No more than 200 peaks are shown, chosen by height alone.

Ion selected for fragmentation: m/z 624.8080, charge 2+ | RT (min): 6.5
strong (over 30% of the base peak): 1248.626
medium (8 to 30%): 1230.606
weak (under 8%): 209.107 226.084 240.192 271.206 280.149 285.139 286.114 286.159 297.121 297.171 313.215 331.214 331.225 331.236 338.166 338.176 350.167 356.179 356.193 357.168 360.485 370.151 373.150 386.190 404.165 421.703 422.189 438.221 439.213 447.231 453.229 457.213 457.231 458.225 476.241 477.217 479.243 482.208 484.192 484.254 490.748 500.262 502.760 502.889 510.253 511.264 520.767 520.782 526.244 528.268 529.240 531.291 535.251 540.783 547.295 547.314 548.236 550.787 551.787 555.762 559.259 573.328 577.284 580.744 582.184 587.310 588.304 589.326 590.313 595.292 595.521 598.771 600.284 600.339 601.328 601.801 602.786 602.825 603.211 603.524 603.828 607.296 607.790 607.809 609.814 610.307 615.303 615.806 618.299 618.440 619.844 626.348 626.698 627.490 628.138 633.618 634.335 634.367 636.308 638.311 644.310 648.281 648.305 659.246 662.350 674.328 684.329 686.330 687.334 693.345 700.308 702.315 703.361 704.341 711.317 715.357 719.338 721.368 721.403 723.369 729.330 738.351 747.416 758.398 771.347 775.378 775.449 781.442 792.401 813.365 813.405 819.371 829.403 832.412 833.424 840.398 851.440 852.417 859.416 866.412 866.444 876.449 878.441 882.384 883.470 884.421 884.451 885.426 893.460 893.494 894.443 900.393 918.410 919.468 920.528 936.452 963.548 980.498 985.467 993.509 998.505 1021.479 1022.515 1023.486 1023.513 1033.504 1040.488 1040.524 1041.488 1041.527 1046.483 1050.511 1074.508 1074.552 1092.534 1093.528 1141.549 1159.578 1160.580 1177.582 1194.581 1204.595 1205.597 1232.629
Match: AHFTASSSERR (highly likely)
Modifications: none; Explained intensity: 67%; Bonds covered: 9 of 10; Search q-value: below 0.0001; Protein match: Large ribosomal subunit protein uL24z (RPL26A, P51414); Position in protein: 17-27; Protein's organism: Arabidopsis thaliana
Peak annotations:
331.225,y2
547.295,y4
634.335,y5
721.368,y6
792.401,y7
893.460,y8
447.231,y8^2
1040.524,y9
520.767,y9^2
1177.582,y10
209.107,b2
356.179,b3
457.231,b4
528.268,b5
615.303,b6
918.410,b9
1074.508,b10
313.215,y2-H2O
703.361,y6-H2O
704.341,y6-NH3
775.378,y7-NH3
438.221,y8-H2O^2
1022.515,y9-H2O
1023.486,y9-NH3
1159.578,y10-H2O
338.166,b3-H2O
439.213,b4-H2O
510.253,b5-H2O
684.329,b7-H2O
771.347,b8-H2O
900.393,b9-H2O
529.240,b10-NH3^2
615.806,precursor-H2O^2
1248.626,precursor
1160.580,y10-H2O 13C

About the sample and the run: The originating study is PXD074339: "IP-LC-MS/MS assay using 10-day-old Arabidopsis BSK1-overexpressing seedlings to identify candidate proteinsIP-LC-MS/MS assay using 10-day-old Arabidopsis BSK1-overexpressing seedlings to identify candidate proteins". Origin (species): Arabidopsis thaliana. Sample details: material: seedlings; time: 10 days; extract: anti-GFP immunoprecipitation. Peptides were produced with trypsin as the protease. The spectra come from timsTOF Pro, and fragmentation was by CID.